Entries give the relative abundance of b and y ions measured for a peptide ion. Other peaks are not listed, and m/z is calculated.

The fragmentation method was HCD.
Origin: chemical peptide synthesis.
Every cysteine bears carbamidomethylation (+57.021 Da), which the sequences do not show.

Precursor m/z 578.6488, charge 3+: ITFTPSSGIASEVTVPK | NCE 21
147.113	58	y1
215.139	433	b2
244.166	999	y2
380.216	130	y7^2
415.735	146	y8^2
463.255	185	b4
543.350	66	y5
636.346	221	y13^2
672.393	109	y6
686.870	77	y14^2
759.425	346	y7
760.404	346	y15^2
791.393	301	b8
830.462	337	y8
904.477	130	b9

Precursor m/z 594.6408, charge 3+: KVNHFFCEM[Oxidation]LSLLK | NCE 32
147.113	999	y1
187.144	121	y3^2
228.171	38	b2
240.140	119	b4^2
260.197	608	y2
287.202	22	y5^2
313.674	283	b5^2
342.214	65	b3
360.720	30	y6^2
373.281	206	y3
387.208	278	b6^2
460.313	572	y4
467.224	245	b7^2
479.272	985	b4
505.256	170	y8^2
531.745	383	b8^2
573.397	368	y5
578.791	76	y9^2
605.263	517	b9^2
626.341	435	b5
661.805	215	b10^2
705.321	290	b11^2
720.432	300	y6
720.854	260	y11^2
761.863	68	b12^2
773.409	269	b6
777.876	189	y12^2
818.405	42	b13^2
827.410	148	y13^2
849.475	330	y7
933.440	71	b7
1009.506	423	y8
1062.483	107	b8
1156.574	202	y9
1303.642	65	y10

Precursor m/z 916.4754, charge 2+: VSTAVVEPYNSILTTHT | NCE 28
187.108	31	b2
257.124	40	y2
288.155	55	b3
358.172	39	y3
359.193	566	b4
458.261	474	b5
459.220	91	y4
557.329	99	b6
572.304	138	y5
573.793	73	y10^2
638.314	9	y11^2
685.388	30	y6
686.372	73	b7
772.420	41	y7
886.463	52	y8
1049.526	36	y9
1146.579	999	y10
1147.563	297	b11
1275.622	501	y11
1374.690	516	y12
1473.758	114	y13
1474.779	47	b14
1544.796	21	y14

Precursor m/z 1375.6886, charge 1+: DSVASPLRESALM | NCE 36
263.142	21	y2
302.135	42	b3
373.172	47	b4
460.204	45	b5
557.257	17	b6
670.341	23	b7
706.355	86	y6
826.442	150	b8
916.492	120	y8
955.484	76	b9
1003.524	76	y9
1042.516	33	b10
1074.561	46	y10
1113.553	46	b11
1173.630	32	y11
1226.638	151	b12
1260.662	999	y12

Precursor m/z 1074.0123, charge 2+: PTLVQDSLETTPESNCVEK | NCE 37
147.113	84	y1
199.108	650	b2
276.155	111	y2
312.192	739	b3
375.224	46	y3
411.260	180	b4
535.254	302	y4
539.319	77	b5
649.297	179	y5
654.346	105	b6
736.329	340	y6
741.378	27	b7
962.425	999	y8
1063.472	229	y9
1164.520	163	y10
1293.563	137	y11
1406.647	38	y12
1493.679	35	y13
1608.706	35	y14

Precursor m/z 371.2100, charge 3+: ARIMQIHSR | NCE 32
175.119	624	y1
200.109	305	y3^2
228.146	317	b2
262.151	711	y2
341.230	336	b3
399.210	999	y3
472.270	743	b4
512.294	256	y4
600.329	590	b5
640.353	114	y5
713.413	79	b6
771.393	39	y6